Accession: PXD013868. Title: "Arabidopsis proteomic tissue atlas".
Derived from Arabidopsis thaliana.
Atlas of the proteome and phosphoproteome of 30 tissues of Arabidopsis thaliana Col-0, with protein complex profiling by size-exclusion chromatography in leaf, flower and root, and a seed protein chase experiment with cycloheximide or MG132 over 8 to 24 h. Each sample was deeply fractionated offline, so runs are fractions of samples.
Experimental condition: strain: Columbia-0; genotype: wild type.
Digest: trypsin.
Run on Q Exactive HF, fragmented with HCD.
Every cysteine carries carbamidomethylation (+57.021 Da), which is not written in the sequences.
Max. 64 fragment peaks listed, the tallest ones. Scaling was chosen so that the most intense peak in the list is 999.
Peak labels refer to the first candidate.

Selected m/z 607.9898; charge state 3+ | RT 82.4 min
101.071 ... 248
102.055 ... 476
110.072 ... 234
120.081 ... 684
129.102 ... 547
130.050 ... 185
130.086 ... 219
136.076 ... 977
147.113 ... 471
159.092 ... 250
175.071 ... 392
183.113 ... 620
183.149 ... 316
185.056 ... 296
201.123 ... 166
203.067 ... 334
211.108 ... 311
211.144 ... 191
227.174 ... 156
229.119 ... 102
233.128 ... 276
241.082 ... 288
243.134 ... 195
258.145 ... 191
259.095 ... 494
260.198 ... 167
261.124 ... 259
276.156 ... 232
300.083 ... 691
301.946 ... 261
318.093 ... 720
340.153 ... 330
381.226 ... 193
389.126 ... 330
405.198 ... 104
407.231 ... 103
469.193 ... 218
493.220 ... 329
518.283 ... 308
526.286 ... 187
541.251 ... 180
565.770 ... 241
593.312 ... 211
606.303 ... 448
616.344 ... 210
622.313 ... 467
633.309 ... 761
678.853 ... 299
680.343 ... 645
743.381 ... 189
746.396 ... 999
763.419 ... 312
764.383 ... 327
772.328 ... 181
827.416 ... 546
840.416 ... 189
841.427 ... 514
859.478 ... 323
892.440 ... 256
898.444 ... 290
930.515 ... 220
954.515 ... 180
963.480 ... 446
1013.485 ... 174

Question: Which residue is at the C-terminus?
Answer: It is lysine (K).

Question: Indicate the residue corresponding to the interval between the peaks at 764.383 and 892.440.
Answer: Peak-to-peak difference 128.057; matches glutamine (Q), residue mass 128.059.

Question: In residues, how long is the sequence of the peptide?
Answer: The peptide has 15 residues.

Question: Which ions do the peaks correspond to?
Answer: immonium Q 101.071, immonium E 102.055, y1-H2O 129.102, y1-NH3 130.086, immonium Y 136.076, y1 147.113, y2-H2O 258.145, y2 276.156, y3 405.198, y4 518.283, y5 633.309, y6 746.396, b6 764.383, y7 859.478, b7 892.440, y8 930.515, b8 963.480

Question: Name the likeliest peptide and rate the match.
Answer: {"KLYETEQALLDLEEK": "99%"}

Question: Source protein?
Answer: Kinesin-like protein KIN-5A (KIN5A, F4IIS5), residues 493 to 507 (not unique: other genes encoding it, 1).

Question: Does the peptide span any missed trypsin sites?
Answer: The peptide has 1, after K1.

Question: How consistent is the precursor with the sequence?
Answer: A theoretical m/z of 607.9875 puts the error at +3.7 ppm.